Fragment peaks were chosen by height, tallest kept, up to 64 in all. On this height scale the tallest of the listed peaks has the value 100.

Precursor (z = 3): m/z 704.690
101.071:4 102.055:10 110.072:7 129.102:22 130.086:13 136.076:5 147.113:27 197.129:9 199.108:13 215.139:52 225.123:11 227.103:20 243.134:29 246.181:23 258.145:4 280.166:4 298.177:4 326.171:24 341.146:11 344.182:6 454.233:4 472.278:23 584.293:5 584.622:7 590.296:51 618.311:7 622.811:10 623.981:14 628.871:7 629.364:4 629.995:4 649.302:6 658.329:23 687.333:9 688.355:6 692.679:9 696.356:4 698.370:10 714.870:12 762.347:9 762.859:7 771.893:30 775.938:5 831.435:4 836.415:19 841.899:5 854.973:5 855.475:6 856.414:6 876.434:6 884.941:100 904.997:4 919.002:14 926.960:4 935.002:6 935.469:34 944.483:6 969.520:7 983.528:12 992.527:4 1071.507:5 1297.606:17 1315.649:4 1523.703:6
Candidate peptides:
* ELTPENIAAAREESEPEVK 99%
Molecular formula: C89H146N24O35 | Matched intensity: 72% | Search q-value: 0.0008 | Measured neutral mass: 2111.048 Da | Peptide ends: one end was not made by the enzyme
Annotated peaks: a1 (102.06), y1-H2O (129.10), y1-NH3 (130.09), y1 (147.11), TP internal (199.11), a2 (215.14), b2-H2O (225.12), PE internal (227.10), b2 (243.13), y2 (246.18), b3-H2O (326.17), PEN internal (341.15), b3 (344.18), PENI internal (454.23), y4 (472.28), y5-NH3 (584.29), y16^3 (590.30), y11^2 (622.81), y17^3 (623.98), y12^2 (658.33), y6 (688.36), y13^2 (714.87), y14^2 (771.89), y15^2 (836.42), y16-NH3^2 (876.43), y16^2 (884.94), y17-NH3^2 (926.96), y17^2 (935.47), y12 (1315.65)

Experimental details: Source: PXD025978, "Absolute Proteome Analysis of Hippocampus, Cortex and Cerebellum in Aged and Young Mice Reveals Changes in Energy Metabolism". The biological source of the sample is Mus musculus. The sample: strain: C57BL/10J; extract: SDS lysate, MED FASP LysC and trypsin digest. Peptides were generated by digestion with trypsin. Fragment spectra were generated by HCD and measured on Q Exactive HF.